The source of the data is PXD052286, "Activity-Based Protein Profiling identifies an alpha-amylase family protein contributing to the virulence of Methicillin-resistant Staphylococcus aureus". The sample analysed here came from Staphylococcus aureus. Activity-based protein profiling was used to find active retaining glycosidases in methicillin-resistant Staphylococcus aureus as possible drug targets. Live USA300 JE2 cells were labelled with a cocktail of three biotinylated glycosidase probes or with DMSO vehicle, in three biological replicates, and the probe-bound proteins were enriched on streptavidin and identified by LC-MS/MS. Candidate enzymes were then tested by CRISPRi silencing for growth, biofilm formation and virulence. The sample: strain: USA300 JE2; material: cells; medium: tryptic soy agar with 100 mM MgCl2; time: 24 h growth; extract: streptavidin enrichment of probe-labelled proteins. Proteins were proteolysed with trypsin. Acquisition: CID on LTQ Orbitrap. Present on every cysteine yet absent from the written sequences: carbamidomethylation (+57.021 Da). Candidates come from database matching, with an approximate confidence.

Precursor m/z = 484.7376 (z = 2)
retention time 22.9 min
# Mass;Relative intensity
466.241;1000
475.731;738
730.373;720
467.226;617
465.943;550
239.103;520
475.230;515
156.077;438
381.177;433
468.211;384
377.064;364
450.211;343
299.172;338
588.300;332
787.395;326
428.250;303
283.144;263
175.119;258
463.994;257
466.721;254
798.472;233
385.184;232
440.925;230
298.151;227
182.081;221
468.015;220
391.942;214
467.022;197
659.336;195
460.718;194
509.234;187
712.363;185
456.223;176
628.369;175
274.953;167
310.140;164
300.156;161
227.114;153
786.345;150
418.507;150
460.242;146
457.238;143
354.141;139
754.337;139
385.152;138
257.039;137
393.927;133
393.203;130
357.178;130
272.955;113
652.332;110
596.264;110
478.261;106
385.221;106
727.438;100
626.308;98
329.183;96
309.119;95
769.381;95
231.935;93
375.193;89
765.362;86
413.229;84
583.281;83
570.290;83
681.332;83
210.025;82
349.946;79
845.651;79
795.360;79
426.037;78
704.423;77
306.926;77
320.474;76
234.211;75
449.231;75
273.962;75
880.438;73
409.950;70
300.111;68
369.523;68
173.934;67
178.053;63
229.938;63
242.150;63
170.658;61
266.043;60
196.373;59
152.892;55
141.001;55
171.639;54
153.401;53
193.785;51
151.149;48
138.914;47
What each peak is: 182.081 y1+ +Y | 239.103 y2+ +G | 310.140 y3+ +A | 381.177 y4+ +A | 509.234 y5+ +Q | 596.264 y6+ +S | 754.337 y8+ +SA | 460.242 b5+ | 588.300 b6+ +Q | 659.336 b7+ +A | 730.373 b8+ +A | 787.395 b9+ +G | 570.290 b6-H2O+ | 712.363 b8-H2O+ | 769.381 b9-H2O+ | 475.731 precursor-H2O++
Best match: TISASQAAGY
ID confidence: 99%
Not ruled out: none found
Modified residues: none; Precursor error: -0.4 ppm; Backbone bonds with an ion: 7 of 9; From protein: Staphylococcal secretory antigen ssaA2 (ssaA2, Q99RX4); Position in protein: 254-263; Termini: one end was not made by the enzyme; Residues whose order the peaks leave open: T1-I2, S3-A4